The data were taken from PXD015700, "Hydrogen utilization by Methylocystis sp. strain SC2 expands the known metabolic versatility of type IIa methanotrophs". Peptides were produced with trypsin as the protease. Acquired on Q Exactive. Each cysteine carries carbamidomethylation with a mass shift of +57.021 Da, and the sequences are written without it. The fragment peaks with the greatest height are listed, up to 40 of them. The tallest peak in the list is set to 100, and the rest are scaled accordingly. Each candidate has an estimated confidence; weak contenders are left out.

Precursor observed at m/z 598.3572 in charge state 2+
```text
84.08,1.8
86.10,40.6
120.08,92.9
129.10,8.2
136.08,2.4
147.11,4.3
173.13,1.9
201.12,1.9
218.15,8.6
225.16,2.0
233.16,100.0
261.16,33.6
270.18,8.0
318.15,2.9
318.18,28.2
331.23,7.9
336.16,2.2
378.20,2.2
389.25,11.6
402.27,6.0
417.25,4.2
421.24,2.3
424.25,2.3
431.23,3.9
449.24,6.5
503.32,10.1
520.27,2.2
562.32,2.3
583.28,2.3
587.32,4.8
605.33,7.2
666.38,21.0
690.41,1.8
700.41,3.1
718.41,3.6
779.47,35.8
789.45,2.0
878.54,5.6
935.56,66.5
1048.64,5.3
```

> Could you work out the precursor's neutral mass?
The neutral mass is 1194.700 Da, from (m/z − 1.00728) × 2.

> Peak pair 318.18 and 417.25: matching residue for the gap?
The residue matching the gap of 99.07 is valine (V), residue mass 99.07.

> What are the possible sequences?
1. FLGVLYTAIAK | almost certain

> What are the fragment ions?
a2 at 233.16; F immonium at 120.08; y9 at 935.56; L/I immonium at 86.10; y7 at 779.47; b2 at 261.16; b3 at 318.18; y6 at 666.38; a4 at 389.25; y5 at 503.32; y2 at 218.15; y1-H2O at 129.10; internal LGV at 270.18; y3 at 331.23; internal LYTA at 449.24; y4 at 402.27; y8 at 878.54; y10 at 1048.64; y1 at 147.11; b4 at 417.25; internal YTA-H2O at 318.15; Y immonium at 136.08; internal YTA at 336.16; internal LYT at 378.20; y2-NH3 at 201.12; K-NH3 immonium at 84.08

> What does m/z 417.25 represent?
m/z 417.25 is due to b4, that is, the first 4 residues (FLGV), charge 1+.

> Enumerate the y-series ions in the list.
y1, y2, y3, y4, y5, y6, y7, y8, y9 and y10.

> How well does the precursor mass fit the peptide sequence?
The calculated value is m/z 598.3579, and the resulting error is -1.2 ppm.